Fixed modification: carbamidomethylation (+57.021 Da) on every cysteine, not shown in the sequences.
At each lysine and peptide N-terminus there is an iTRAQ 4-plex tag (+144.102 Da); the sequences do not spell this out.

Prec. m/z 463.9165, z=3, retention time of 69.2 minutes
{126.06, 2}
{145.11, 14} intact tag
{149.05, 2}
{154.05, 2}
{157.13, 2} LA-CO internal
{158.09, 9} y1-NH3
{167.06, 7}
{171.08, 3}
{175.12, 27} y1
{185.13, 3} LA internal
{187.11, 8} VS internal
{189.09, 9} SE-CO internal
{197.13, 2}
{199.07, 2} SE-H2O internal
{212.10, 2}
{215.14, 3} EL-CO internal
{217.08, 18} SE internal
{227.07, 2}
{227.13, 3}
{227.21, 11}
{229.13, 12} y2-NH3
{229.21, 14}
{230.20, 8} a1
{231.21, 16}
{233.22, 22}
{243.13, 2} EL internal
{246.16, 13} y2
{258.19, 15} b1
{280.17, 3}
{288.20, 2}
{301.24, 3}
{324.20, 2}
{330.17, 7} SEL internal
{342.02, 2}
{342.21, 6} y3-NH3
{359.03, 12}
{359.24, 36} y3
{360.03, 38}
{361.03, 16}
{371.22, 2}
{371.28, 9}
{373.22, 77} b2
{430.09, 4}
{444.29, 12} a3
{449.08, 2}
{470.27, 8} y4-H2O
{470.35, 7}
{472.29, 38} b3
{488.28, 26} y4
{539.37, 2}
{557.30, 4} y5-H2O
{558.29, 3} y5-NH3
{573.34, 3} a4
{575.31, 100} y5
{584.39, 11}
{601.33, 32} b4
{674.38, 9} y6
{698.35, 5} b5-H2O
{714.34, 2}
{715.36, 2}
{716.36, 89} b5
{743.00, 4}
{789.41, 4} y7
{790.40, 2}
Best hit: LDVEDVSELAR
ID confidence: 99%
PTMs: only the fixed ones
Elemental formula: C56[13C]3H100N15[15N]O22
Precursor error: +0.5 ppm
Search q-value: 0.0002

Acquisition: Sample from Neisseria gonorrhoeae. Sample conditions: material: cells; medium: GC agar; time: 20 h growth; extract: whole-cell lysate, tryptic peptides; itraq channels: reference strain ATCC 49226 (114) and three cephalosporin-resistant clinical isolates (115, 116, 117). For digestion, trypsin was used. Spectra were acquired on Q Exactive.